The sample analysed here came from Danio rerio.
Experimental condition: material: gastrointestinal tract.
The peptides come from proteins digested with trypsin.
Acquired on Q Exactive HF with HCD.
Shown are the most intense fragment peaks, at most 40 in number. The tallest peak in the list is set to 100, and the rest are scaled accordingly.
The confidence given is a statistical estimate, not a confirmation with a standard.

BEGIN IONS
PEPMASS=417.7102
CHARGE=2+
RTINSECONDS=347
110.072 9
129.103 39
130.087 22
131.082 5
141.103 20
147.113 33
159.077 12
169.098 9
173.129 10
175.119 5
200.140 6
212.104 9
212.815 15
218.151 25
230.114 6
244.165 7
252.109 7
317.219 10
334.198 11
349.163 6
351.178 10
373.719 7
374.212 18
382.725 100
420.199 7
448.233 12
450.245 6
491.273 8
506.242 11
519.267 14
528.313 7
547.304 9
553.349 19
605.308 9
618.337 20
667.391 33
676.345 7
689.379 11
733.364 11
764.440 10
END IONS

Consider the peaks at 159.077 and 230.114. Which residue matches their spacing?
It works out to 71.037, which fits alanine (A) (residue mass 71.037).

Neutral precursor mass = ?
Mass (neutral) 833.406 Da, computed as (m/z − 1.00728) × 2.

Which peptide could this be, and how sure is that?
TGAVC[+57.0215]QAK
Conf.: 0.99

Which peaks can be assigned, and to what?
{"129.103": "y1-H2O", "130.087": "y1-NH3", "131.082": "a2", "147.113": "y1", "159.077": "b2", "200.140": "y2-H2O", "212.104": "b3-H2O", "218.151": "y2", "230.114": "b3", "506.242": "y4", "605.308": "y5", "676.345": "y6", "733.364": "y7"}

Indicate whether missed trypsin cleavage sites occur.
No site was missed.

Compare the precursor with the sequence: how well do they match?
We calculate m/z 417.7105, so the error is -0.8 ppm.

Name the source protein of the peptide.
Zonadhesin, like isoform X1 (zanl, A0AC58FX22), residues 4409 to 4416.